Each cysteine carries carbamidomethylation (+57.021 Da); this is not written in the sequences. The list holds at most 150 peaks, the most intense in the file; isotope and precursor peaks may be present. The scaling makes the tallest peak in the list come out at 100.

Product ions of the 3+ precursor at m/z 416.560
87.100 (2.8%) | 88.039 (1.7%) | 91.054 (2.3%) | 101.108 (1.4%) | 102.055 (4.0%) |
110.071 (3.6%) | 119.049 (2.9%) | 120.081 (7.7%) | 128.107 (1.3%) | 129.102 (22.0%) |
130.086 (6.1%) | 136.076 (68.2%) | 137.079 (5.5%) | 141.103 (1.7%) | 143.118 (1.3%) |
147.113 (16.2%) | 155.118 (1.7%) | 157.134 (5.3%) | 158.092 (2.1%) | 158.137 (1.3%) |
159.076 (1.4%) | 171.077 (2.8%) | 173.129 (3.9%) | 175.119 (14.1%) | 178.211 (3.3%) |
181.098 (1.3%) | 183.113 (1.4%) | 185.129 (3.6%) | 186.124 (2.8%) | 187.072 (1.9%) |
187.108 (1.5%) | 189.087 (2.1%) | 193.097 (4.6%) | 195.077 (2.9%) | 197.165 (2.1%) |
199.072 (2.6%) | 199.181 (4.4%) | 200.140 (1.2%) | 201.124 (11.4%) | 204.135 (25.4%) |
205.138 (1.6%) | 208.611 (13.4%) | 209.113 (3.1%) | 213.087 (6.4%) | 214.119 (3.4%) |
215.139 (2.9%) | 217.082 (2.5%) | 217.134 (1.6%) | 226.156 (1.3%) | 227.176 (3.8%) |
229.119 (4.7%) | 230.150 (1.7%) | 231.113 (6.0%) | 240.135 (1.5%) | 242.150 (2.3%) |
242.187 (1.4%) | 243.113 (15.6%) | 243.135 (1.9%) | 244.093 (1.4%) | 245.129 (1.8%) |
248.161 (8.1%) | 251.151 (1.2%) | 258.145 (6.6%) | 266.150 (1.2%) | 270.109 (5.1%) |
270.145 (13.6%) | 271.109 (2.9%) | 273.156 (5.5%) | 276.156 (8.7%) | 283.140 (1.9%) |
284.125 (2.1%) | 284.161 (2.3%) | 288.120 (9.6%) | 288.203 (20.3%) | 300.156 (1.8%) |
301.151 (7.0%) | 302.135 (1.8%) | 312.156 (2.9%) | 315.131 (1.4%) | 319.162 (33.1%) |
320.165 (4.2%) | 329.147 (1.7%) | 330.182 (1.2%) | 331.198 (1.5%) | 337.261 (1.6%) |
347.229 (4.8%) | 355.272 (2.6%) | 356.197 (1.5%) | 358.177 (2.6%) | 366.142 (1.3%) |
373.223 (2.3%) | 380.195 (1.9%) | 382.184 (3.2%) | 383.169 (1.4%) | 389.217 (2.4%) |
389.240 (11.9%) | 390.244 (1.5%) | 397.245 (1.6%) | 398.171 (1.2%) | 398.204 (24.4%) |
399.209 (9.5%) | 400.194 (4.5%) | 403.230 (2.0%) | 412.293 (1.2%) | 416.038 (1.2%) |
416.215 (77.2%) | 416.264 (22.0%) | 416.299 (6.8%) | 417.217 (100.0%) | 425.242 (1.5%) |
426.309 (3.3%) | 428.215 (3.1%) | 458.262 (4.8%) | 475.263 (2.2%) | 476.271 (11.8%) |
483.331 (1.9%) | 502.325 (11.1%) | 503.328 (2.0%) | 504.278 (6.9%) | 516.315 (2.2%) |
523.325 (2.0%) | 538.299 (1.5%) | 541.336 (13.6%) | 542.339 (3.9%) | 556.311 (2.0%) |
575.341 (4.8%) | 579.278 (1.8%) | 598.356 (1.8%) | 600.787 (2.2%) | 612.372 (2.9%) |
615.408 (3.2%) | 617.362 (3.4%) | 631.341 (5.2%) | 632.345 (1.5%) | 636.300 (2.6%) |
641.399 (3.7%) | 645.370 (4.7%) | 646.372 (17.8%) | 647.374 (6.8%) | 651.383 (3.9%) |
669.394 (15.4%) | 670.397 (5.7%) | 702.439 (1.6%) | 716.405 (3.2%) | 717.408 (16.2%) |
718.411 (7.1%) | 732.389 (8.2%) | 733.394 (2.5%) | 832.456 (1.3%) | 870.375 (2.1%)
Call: KLLADAGYPN[Deamidated]GK (confidence 0.99)
PTMs: deamidation on N10 | Calculated monoisotopic mass: 1246.6558 Da | Matched intensity: 33% | Neutral mass: 1246.658 Da
Ion assignments:
immonium D 88.039
a1 101.108
y1-H2O 129.102
y1-NH3 130.086
immonium Y 136.076
immonium Y iso1 137.079
y1 147.113
y2-H2O 186.124
y2-NH3 187.108
y2 204.135
y2 iso1 205.138
y4++ 208.611
y4++ iso1 209.113
b2 242.187
internal DAG 244.093
internal PN[Deamidated]G 270.109
internal LAD 300.156
y3-H2O 301.151
y3-NH3 302.135
internal ADAG 315.131
y3 319.162
y3 iso1 320.165
b3-H2O 337.261
b3 355.272
y4-H2O 398.204
y4-H2O iso1 399.209
b4 426.309
b5-H2O 523.325
b5 541.336
b5 iso1 542.339
y5 579.278
b6 612.372
y6 636.300
a7 641.399
b7-H2O 651.383
b7 669.394
b7 iso1 670.397
b8 832.456

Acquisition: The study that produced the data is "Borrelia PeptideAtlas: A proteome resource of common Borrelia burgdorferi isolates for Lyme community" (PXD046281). The specimen is from Borreliella burgdorferi. The sample: run type: fraction series; strain: B31-5A4; extract: total proteome, high pH reversed-phase fractionation; fraction: fraction 6.